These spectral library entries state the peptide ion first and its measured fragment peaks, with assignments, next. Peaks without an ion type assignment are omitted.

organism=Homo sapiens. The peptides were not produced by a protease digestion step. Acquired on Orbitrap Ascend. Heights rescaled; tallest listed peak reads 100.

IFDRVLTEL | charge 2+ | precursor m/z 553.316
120.081	70 (imm(F))
132.102	14 (y1)
203.103	11 (TE-CO internal)
213.087	5 (TE-H2O internal)
231.098	19 (TE internal)
233.165	25 (a2)
243.134	36 (y2-H2O)
261.161	6 (b2)
344.183	4 (y3-H2O)
362.193	6 (y3)
414.245	3 (b7-H2O²⁺)
532.287	12 (b4)
716.444	32 (a6)
730.449	6 (y6)
744.441	42 (b6)
817.497	9 (a7)
827.477	46 (b7-H2O)
845.480	90 (b7)
946.535	22 (a8)
956.524	6 (b8-H2O)
974.531	100 (b8)
992.543	59 (y8)
Confidence: 99%

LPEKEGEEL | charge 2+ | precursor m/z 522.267
132.102	2 (y1)
183.149	2 (a2)
211.144	1 (b2)
227.103	1 (PE internal)
243.134	3 (y2-H2O)
355.198	1 (PEK internal)
484.241	1 (PEKE internal)
670.305	3 (PEKEGE internal)
704.346	5 (y6)
783.388	3 (b7)
815.378	3 (y7-H2O)
833.389	12 (y7)
884.437	3 (a8)
894.423	2 (b8-H2O)
912.432	17 (b8)
930.443	100 (y8)
1043.525	21 (parent)
Confidence: 99%